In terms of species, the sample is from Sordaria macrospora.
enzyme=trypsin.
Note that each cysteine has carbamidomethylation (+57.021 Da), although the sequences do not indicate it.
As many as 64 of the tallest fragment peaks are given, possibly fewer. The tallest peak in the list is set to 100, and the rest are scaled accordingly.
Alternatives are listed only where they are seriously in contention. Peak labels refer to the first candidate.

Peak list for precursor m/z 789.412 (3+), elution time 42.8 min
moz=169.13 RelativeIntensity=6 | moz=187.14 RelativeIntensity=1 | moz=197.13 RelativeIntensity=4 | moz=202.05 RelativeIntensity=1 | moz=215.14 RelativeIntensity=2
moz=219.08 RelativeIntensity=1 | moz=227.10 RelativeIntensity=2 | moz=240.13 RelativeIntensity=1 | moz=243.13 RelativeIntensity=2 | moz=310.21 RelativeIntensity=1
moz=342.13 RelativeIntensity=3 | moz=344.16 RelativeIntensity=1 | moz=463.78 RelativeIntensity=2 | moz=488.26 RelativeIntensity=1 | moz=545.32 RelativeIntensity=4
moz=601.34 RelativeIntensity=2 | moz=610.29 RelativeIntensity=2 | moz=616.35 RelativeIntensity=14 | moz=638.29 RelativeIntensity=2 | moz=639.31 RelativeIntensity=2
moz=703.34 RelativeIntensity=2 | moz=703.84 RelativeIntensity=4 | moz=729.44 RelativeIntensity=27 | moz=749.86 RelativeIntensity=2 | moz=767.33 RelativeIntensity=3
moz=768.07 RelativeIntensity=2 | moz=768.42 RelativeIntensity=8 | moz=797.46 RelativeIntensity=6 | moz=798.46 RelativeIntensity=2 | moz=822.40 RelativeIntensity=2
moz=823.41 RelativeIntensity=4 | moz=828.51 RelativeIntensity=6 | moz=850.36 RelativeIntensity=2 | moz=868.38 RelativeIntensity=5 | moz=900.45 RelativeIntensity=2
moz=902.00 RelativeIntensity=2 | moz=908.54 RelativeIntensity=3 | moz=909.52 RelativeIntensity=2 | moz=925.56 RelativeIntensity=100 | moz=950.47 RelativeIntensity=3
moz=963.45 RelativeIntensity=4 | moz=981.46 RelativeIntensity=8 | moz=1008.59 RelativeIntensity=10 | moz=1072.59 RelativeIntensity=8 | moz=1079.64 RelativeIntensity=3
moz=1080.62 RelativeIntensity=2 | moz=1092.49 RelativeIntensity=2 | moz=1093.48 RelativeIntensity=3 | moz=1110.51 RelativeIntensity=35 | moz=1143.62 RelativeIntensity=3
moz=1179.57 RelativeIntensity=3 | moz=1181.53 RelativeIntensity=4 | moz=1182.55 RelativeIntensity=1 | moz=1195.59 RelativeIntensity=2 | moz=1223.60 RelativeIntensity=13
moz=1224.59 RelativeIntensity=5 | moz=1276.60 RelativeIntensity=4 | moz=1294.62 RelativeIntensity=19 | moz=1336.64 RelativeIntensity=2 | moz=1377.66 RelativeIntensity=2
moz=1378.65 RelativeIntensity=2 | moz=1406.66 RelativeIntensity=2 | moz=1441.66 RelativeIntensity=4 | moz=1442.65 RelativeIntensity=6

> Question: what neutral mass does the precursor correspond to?
2365.214 Da, which is the difference m/z − 1.00728 multiplied by 3.

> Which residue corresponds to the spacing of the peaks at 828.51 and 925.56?
Gap: 97.05 | Match: proline (P) | Residue mass: 97.05

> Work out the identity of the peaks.
545.32 is y4 | 616.35 is y5 | 729.44 is y6 | 828.51 is y7 | 925.56 is y8 | 1072.59 is y9 | 1143.62 is y10 | 638.29 is b6 | 767.33 is b7 | 868.38 is b8 | 981.46 is b9 | 1110.51 is b10 | 1223.60 is b11 | 1294.62 is b12 | 1441.66 is b13 | 908.54 is y8-NH3 | 1008.59 is y9-CH4SO | 1079.64 is y10-CH4SO | 240.13 is b3-H2O | 850.36 is b8-H2O | 963.45 is b9-H2O | 1092.49 is b10-H2O | 1093.48 is b10-NH3 | 1276.60 is b12-H2O | 639.31 is b12-NH3^2 | 1377.66 is b13-CH4SO | 1195.59 is a11 | 169.13 is internal-PV-CO | 187.14 is internal-TI-CO | 197.13 is internal-PV | 215.14 is internal-TI | 219.08 is internal-AM(+15.99) | 243.13 is internal-IE | 310.21 is internal-PVL | 344.16 is internal-M(+15.99)PV | 1378.65 is b13-CH4SO+i | 1442.65 is b13+i

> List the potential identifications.
GSLNEHETIELAM(+15.99)PVLAQNRK [99%]

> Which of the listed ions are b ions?
b6, b7, b8, b9, b10, b11, b12 and b13.

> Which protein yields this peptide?
Clathrin heavy chain (SMACR_05963, A0A8S8ZQY1), residues 428 to 448.